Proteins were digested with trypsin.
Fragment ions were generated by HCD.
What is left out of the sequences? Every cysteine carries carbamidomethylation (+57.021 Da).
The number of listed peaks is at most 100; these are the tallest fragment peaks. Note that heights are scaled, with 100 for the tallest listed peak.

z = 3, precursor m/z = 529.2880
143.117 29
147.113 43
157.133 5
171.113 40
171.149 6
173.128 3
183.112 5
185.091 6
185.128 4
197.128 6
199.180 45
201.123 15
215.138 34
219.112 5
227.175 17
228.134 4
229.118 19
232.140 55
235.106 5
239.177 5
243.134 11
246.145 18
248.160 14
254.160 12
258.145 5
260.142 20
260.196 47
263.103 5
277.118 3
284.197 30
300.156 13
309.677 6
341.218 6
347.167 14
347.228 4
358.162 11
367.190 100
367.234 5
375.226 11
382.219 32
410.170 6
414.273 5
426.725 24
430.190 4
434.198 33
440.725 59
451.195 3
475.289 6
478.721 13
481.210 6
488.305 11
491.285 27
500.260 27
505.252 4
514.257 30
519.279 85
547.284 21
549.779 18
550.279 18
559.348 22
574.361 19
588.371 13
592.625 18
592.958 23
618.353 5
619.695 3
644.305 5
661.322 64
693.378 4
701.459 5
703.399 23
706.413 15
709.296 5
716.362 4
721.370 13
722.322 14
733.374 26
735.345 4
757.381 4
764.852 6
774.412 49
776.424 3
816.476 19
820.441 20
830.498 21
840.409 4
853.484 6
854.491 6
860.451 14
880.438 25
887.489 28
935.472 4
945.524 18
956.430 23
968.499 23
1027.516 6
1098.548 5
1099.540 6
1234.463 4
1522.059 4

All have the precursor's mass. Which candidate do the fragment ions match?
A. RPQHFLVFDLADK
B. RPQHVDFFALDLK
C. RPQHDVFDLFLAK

B; RPQHVDFFALDLK. b and y ion matches: 5 for A, 22 for B and 11 for C.

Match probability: 0.99
Ion assignments: [(147.113, "y1"), (254.160, "b2"), (260.142, "b4++"), (260.196, "y2"), (300.156, "internal ALD"), (309.677, "b5++"), (367.190, "b6++"), (375.226, "y3"), (382.219, "b3"), (410.170, "internal DFF"), (440.725, "b7++"), (481.210, "internal DFFA"), (488.305, "y4"), (491.285, "a4"), (505.252, "b8-H2O++"), (514.257, "b8++"), (519.279, "b4"), (549.779, "b9++"), (550.279, "b9++ 13C"), (559.348, "y5"), (618.353, "b5"), (706.413, "y6"), (733.374, "b6"), (853.484, "y7"), (880.438, "b7"), (968.499, "y8"), (1027.516, "b8"), (1098.548, "b9")]